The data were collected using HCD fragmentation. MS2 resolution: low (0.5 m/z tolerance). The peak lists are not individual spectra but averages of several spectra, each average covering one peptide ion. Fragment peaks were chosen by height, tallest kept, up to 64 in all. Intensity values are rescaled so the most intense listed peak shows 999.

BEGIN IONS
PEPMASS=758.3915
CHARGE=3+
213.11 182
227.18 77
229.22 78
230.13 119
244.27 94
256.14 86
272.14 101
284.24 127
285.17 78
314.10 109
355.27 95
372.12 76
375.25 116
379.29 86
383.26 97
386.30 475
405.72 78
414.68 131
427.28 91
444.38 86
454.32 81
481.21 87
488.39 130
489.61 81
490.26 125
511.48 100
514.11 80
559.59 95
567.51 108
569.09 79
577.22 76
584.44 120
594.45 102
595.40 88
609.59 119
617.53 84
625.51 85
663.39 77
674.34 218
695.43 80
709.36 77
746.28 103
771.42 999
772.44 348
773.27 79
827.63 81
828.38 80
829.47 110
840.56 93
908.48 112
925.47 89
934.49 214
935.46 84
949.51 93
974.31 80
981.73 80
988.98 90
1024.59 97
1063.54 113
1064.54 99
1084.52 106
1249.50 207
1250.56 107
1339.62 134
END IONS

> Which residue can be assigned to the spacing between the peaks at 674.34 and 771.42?
The match is proline (P): gap 97.08, residue mass 97.05.

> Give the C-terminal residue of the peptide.
Arginine, R.

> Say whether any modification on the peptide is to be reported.
No, nothing to report.

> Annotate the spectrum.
{"y3": 375.25, "y4": 488.39, "y5": 674.34, "y6": 771.42, "y6^2+": 386.30, "y7": 934.49, "y8": 1063.54, "y10": 1249.50, "y10^2+": 625.51, "y14^2+": 840.56, "y17^2+": 981.73, "b2": 213.11, "b6": 594.45, "b9": 925.47, "b10": 1024.59, "b13": 1339.62, "y12-18^2+": 709.36, "b6-17": 577.22, "b9-17": 908.48, "a3": 284.24, "a7": 663.39, "y6 iso1": 772.44, "y7 iso1": 935.46, "y10 iso1": 1250.56}

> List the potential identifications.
{"IVVGPQPFSVGEEYPWLAER": "99%"}